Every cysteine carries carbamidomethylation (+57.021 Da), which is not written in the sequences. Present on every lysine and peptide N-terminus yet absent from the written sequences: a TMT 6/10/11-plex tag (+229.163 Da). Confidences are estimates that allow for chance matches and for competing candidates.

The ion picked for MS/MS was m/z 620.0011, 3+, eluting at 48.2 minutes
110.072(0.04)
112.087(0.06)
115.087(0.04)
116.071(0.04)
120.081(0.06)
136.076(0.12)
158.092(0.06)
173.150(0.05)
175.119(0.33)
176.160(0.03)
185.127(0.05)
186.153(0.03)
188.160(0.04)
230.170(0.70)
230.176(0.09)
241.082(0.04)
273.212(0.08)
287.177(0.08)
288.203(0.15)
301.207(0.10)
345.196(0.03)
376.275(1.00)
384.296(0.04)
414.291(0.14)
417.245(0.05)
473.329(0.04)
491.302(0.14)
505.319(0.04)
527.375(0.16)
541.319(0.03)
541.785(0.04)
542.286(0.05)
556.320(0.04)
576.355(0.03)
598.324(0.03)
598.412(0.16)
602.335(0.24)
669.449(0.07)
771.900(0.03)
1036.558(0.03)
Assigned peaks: 112.087 is R-NH3 immonium | 158.092 is y1-NH3 | 175.119 is y1 | 230.170 is whole tag | 273.212 is a1 | 287.177 is y4^2+ | 288.203 is y2 | 301.207 is b1 | 414.291 is b2 | 417.245 is y3 | 527.375 is b3 | 556.320 is y4-NH3 | 598.412 is b4 | 669.449 is b5
What it could be:
#1 ALLAANEEEDREIR 99%
Elemental formula: C75[13C]4H133N22[15N]O28; Calculated monoisotopic mass: 1856.9795 Da; Share of listed intensity explained: 47%; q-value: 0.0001; Protein: Nucleolar MIF4G domain-containing protein 1 (NOM1, Q5C9Z4); Species: Homo sapiens; Neutral mass: 1856.981 Da

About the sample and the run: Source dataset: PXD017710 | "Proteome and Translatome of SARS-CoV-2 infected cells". Sample organism: Homo sapiens. Sample details: run type: fraction series; material: cells; fraction: 1. The proteins underwent trypsin digestion. The instrument was Q Exactive HF, and the fragmentation method was HCD.